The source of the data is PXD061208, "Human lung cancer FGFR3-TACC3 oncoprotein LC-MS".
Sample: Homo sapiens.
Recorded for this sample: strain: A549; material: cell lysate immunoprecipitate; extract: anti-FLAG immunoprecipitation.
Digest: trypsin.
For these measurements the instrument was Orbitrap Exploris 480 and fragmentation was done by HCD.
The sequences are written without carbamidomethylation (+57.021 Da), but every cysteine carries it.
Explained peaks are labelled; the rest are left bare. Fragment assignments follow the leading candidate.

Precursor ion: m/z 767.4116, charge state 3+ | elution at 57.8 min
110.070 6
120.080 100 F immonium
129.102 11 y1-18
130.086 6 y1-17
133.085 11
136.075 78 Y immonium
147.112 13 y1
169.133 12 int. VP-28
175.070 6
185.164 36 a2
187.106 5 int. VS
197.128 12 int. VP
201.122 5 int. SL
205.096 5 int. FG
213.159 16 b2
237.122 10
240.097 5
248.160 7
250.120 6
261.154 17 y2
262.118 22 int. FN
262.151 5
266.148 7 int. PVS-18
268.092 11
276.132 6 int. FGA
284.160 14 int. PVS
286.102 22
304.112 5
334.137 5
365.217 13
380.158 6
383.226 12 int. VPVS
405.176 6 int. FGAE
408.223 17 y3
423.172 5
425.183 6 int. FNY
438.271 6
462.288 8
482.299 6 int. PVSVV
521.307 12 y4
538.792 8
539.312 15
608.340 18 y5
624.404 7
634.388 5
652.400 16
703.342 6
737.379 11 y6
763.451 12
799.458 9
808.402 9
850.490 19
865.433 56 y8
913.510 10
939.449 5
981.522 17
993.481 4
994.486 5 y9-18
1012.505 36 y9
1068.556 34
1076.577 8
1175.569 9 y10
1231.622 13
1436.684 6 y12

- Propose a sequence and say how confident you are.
  LVPVSVVGIFNYFGAESLFNK, probability 0.95

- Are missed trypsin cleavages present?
  No missed cleavages.

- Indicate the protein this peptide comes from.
  Selenocysteine insertion sequence-binding protein 2-like (SECISBP2L, Q93073), residues 786 to 806.

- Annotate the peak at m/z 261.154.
  The peak at m/z 261.154 comes from y2, that is, the last 2 residues (NK), charge 1+.